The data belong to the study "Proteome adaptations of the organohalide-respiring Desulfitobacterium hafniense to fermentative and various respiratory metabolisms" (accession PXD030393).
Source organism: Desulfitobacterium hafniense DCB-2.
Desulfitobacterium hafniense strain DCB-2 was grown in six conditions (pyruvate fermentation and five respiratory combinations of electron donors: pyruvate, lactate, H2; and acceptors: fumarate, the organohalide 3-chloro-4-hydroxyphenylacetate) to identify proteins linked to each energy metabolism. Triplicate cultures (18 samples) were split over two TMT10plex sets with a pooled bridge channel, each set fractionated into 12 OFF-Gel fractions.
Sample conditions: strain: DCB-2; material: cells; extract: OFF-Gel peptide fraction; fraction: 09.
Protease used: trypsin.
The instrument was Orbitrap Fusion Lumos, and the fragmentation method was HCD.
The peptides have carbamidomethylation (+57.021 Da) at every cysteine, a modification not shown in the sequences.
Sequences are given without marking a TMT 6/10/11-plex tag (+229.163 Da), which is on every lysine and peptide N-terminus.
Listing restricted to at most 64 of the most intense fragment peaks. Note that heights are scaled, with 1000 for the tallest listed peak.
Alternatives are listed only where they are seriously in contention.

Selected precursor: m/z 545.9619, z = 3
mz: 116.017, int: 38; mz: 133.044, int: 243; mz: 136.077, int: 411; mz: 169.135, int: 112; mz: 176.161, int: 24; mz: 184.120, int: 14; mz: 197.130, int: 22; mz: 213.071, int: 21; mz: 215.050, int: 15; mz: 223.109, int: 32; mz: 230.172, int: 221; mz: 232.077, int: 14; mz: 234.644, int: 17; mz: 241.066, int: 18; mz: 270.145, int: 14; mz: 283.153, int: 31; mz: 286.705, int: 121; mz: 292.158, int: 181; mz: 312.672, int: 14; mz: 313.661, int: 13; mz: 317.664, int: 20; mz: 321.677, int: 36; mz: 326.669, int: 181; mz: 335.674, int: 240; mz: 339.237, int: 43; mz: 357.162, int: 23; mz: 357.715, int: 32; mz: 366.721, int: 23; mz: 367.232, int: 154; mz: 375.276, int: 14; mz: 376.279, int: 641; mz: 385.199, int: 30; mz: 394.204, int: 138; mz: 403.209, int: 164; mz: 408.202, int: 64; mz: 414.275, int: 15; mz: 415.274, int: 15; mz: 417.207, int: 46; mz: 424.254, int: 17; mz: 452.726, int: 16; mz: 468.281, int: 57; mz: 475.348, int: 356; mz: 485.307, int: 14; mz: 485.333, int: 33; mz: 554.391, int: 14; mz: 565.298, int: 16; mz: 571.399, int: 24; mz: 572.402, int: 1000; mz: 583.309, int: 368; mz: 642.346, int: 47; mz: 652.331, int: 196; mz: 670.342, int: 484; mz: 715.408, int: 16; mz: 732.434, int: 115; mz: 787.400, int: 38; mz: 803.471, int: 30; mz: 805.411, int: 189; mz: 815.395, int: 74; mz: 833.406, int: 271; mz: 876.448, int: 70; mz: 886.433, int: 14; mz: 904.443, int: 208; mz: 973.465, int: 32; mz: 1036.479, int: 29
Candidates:
#1 HTDSYACPVK (99%)
Monoisotopic mass: 1634.8492 Da
Error: +8.9 ppm
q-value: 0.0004
Taxon: Desulfitobacterium hafniense
Observed mass: 1634.864 Da
Peak annotations: {"imm C(cam)": 133.044, "imm Y": 136.077, "PV-28 internal": 169.135, "b1^2": 184.120, "PV internal": 197.130, "whole tag": 230.172, "AC internal": 232.077, "b2^2": 234.644, "b3-18^2": 283.153, "y3^2": 286.705, "b3^2": 292.158, "b4-18^2": 326.669, "b4^2": 335.674, "a1": 339.237, "CPV internal": 357.162, "y4^2": 366.721, "b1": 367.232, "y1": 376.279, "b5-18^2": 408.202, "b5^2": 417.207, "b6^2": 452.726, "b2": 468.281, "y2": 475.348, "y3-18": 554.391, "b3-18": 565.298, "y3": 572.402, "b3": 583.309, "a4": 642.346, "b4-18": 652.331, "b4": 670.342, "y4-17": 715.408, "y4": 732.434, "y5": 803.471, "a5": 805.411, "b5-18": 815.395, "b5": 833.406, "a6": 876.448, "b6-18": 886.433, "b6": 904.443}